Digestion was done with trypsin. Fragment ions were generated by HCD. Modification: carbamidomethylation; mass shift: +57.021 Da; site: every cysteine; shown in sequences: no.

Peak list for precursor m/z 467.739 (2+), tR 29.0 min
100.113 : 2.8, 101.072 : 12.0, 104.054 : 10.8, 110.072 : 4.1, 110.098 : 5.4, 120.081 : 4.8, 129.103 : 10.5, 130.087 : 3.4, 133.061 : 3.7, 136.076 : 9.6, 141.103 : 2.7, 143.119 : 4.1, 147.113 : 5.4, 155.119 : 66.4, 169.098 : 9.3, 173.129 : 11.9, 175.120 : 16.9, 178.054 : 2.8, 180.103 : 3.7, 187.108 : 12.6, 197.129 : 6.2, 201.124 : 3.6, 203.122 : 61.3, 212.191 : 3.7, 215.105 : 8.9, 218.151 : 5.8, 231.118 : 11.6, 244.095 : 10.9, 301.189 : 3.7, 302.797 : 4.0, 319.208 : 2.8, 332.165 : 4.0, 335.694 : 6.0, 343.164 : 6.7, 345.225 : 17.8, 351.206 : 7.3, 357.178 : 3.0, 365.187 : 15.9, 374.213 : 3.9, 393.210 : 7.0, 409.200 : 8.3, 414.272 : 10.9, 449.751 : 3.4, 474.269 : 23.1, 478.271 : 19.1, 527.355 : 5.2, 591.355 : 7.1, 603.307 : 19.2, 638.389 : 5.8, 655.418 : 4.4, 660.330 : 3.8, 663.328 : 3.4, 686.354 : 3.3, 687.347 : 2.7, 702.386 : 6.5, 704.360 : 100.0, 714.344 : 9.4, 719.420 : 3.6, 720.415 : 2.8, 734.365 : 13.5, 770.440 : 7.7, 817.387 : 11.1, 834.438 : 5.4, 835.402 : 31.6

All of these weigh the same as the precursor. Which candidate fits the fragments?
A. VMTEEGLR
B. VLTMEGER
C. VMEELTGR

Answer: A

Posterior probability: 99%
Identified fragments:
* 175.120 = y1
* 345.225 = y3
* 474.269 = y4
* 603.307 = y5
* 704.360 = y6
* 835.402 = y7
* 231.118 = b2
* 332.165 = b3
* 686.354 = y6-18
* 817.387 = y7-18
* 409.200 = y7-18^2
* 203.122 = a2
* 104.054 = immonium M